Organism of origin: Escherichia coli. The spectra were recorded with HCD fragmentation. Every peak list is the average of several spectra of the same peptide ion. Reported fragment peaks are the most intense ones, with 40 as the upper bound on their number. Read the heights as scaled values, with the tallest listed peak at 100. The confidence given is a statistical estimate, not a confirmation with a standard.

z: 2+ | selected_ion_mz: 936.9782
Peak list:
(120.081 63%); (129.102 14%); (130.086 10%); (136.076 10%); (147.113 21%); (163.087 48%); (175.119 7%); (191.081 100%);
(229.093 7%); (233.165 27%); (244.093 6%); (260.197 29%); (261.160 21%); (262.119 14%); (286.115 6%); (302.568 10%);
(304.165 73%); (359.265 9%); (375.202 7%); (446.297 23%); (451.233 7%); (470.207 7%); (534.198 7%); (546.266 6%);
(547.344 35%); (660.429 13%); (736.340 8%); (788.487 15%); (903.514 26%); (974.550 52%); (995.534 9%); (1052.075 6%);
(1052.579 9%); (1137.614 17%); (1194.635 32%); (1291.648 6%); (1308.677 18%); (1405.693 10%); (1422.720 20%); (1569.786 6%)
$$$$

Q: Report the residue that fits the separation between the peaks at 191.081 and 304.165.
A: The residue matching the gap of 113.084 is leucine or isoleucine (L/I), residue mass 113.084.

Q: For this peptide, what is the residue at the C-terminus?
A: K, that is, lysine.

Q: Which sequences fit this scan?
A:
1. [+43.0058]-FLFNNGYADQITSVLK: confident, 99%

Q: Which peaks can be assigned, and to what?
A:
120.081 → imm(F)
129.102 → y1-H2O
130.086 → y1-NH3
136.076 → imm(Y)
147.113 → y1
163.087 → a1
191.081 → b1
229.093 → int. NN
233.165 → int. LF-CO
244.093 → int. DQ
260.197 → y2
261.160 → int. LF
262.119 → int. FN
286.115 → int. NNG
304.165 → b2
359.265 → y3
375.202 → int. LFN
446.297 → y4
451.233 → b3
547.344 → y5
660.429 → y6
736.340 → b6
788.487 → y7
903.514 → y8
974.550 → y9
1137.614 → y10
1194.635 → y11
1291.648 → y12-NH3
1308.677 → y12
1405.693 → y13-NH3
1422.720 → y13
1569.786 → y14

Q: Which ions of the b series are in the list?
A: b1, b2, b3 and b6.

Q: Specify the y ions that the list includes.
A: y1, y2, y3, y4, y5, y6, y7, y8, y9, y10, y11, y12, y13 and y14.

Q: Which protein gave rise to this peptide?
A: Bifunctional aldehyde-alcohol dehydrogenase AdhE (adhE, P0A9Q7), residues 489 to 504.

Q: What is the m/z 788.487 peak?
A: m/z 788.487 is y7: the last 7 residues (QITSVLK), charge 1+.